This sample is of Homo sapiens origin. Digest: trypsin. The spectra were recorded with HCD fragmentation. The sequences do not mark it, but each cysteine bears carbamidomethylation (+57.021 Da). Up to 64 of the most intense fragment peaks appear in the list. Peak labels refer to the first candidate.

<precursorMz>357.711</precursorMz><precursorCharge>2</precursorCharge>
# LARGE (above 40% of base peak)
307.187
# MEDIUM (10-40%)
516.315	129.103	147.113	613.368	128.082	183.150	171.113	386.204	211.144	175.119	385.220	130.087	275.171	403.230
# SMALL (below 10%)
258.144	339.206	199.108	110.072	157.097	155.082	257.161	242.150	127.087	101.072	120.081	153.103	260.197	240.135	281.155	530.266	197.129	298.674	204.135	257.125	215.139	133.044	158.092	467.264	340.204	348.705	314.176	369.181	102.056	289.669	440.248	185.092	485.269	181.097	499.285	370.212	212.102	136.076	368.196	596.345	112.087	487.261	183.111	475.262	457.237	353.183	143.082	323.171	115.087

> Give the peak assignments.
mz,ion
147.113,y1
275.171,y2
403.230,y4
613.368,y6
307.187,y6++
215.139,b2
440.248,b5
129.103,y1-H2O
130.087,y1-NH3
257.161,y2-H2O
258.144,y2-NH3
385.220,y4-H2O
386.204,y4-NH3
596.345,y6-NH3
298.674,y6-NH3++
197.129,b2-H2O
348.705,p-H2O++
183.150,int. LP-CO
211.144,int. LP
257.125,int. AGQ
339.206,int. LPAG
101.072,imm(Q)

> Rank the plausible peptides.
TLPAGQK, probability 0.95

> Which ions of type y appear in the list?
y1, y2, y4 and y6.

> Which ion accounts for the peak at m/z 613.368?
m/z 613.368 is due to y6, that is, the last 6 residues (LPAGQK), charge 1+.

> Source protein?
PH and SEC7 domain-containing protein 3 (PSD3, Q9NYI0), residues 186 to 192 (shared; other genes: 1).